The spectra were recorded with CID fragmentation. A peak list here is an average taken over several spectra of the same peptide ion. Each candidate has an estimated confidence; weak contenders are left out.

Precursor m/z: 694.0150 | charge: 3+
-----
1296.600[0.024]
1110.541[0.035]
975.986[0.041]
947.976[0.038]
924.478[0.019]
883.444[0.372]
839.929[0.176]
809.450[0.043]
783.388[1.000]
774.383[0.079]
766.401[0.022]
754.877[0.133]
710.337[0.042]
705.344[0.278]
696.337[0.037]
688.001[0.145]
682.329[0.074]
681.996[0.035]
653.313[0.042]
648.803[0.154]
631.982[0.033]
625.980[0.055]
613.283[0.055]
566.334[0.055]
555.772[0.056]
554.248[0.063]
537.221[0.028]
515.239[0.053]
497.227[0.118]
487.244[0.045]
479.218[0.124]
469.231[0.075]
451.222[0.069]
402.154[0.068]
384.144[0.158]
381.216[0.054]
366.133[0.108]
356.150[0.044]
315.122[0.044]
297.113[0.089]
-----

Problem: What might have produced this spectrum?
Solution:
  EGQSIGVIADGEDKN(deam)GKPHK [firm, 99%]

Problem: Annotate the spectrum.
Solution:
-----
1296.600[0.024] [y12]
1110.541[0.035] [y10]
975.986[0.041] [y19(2+)]
947.976[0.038] [n/a]
924.478[0.019] [y8]
883.444[0.372] [y17(2+)]
839.929[0.176] [y16(2+)]
809.450[0.043] [y7]
783.388[1.000] [y15(2+)]
774.383[0.079] [y15-18(2+)]
766.401[0.022] [b8-18]
754.877[0.133] [y14(2+)]
710.337[0.042] [n/a]
705.344[0.278] [y13(2+)]
696.337[0.037] [y13-18(2+)]
688.001[0.145] [precursor-18(3+)]
682.329[0.074] [n/a]
681.996[0.035] [n/a]
653.313[0.042] [b7-18]
648.803[0.154] [y12(2+)]
631.982[0.033] [y18(3+)]
625.980[0.055] [n/a]
613.283[0.055] [y11(2+)]
566.334[0.055] [y5]
555.772[0.056] [y10(2+)]
554.248[0.063] [b6-18]
537.221[0.028] [n/a]
515.239[0.053] [b5]
497.227[0.118] [b5-18]
487.244[0.045] [a5]
479.218[0.124] [n/a]
469.231[0.075] [n/a]
451.222[0.069] [n/a]
402.154[0.068] [b4]
384.144[0.158] [b4-18]
381.216[0.054] [y3]
366.133[0.108] [n/a]
356.150[0.044] [n/a]
315.122[0.044] [b3]
297.113[0.089] [b3-18]
-----